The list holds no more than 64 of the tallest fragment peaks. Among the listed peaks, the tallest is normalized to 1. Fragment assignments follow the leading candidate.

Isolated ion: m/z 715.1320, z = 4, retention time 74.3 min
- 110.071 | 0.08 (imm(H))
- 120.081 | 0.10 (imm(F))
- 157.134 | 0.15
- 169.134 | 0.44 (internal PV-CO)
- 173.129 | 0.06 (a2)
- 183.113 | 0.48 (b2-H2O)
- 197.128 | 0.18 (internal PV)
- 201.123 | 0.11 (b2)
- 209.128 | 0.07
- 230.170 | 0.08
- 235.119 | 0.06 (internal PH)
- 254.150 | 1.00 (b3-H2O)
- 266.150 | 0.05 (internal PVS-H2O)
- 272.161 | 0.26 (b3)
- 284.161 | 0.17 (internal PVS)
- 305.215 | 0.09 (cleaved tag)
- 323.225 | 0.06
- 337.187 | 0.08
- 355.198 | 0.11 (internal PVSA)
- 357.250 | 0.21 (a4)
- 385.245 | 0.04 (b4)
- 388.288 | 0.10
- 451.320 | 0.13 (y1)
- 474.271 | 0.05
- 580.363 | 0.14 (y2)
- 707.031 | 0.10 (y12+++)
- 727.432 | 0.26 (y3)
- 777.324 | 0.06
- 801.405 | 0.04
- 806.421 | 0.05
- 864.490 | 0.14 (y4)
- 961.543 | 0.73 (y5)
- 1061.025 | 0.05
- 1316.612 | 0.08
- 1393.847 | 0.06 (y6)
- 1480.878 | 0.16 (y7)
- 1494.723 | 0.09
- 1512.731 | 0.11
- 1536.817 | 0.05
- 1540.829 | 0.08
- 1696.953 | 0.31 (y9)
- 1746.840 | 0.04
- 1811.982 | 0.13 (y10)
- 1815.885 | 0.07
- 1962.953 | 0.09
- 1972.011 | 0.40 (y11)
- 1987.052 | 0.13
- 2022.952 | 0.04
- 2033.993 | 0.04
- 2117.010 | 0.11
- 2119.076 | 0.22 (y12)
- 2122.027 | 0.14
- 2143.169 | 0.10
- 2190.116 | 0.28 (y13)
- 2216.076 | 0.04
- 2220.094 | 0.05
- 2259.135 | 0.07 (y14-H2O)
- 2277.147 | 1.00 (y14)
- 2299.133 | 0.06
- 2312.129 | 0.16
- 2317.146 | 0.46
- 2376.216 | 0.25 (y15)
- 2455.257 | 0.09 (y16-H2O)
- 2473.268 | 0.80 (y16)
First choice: LSAIPVSAFC[+57.0215]DSESK[+304.2071]PHFEK[+304.2071], confident
PTMs: carbamidomethylation on C10, a TMTpro tag on K15 and a TMTpro tag on K20; Chemical formula: C116[13C]14H203N27[15N]4O38S; Share of listed intensity explained: 76%; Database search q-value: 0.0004; Neutral mass: 2856.499 Da; Residues whose order the peaks leave open: L1-S2, S12-E13

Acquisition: Sampled organism(s): Rattus norvegicus. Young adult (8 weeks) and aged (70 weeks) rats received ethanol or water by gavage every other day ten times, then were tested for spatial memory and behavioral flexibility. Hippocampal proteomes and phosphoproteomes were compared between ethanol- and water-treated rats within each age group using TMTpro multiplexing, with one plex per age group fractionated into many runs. Recorded for this sample: material: hippocampus; time: young adult (8 weeks old at start); tmt mix: ethanol gavage and water gavage rats; fraction: 3. The digest was prepared with trypsin. Instrument of acquisition: Q Exactive HF.